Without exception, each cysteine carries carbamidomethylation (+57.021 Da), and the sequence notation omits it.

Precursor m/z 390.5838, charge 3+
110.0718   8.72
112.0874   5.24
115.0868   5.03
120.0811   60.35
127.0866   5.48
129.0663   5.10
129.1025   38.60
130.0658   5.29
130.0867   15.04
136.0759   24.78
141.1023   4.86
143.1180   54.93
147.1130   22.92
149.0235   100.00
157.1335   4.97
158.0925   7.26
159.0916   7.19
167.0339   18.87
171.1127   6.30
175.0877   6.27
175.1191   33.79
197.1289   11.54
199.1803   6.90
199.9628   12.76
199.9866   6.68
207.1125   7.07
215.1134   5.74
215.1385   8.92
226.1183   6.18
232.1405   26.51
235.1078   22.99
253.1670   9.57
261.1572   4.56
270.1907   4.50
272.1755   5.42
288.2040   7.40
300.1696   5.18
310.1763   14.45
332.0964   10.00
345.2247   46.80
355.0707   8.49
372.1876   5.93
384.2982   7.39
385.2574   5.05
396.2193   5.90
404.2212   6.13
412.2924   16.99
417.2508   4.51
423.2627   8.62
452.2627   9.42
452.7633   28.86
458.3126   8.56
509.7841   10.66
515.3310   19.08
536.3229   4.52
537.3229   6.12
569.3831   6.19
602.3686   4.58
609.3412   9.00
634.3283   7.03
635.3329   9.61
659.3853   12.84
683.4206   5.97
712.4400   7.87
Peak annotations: 345.2247 is y3; 175.1191 is y1; 232.1405 is y2; 515.3310 is y5; 412.2924 is b4; 659.3853 is y7; 458.3126 is y4; 712.4400 is b8; 384.2982 is a4; 158.0925 is y1-NH3; 215.1134 is y2-NH3; 112.0874 is imm. R-NH3; 141.1023 is b3-H2O++; 602.3686 is y6
Putative peptide: KIGIVGSGLIGR [near certain, 99%]
PTMs: none | Chemical formula: C52H96N16O14 | Theoretical neutral mass: 1168.7292 Da | Precursor mass error: +0.3 ppm | Bonds covered: 8 of 11 | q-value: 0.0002 | Protein: 3-hydroxyacyl-CoA dehydrogenase (GEV33_006555, A0A8J6HKZ5) | Position in protein: 4-15 | Protein's organism: Tenebrio molitor | Observed mass: 1168.730 Da | Residues whose order the peaks leave open: K1-I4

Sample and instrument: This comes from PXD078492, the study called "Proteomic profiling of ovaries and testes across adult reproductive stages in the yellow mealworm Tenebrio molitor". Sample organism: Tenebrio molitor. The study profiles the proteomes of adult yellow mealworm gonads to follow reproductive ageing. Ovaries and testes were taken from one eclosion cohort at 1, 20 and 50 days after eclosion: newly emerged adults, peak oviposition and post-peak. Recorded for this sample: material: ovary; time: 1 days post-eclosion. The digesting enzyme was trypsin. Tandem mass spectra were obtained on Q Exactive HF by means of HCD fragmentation.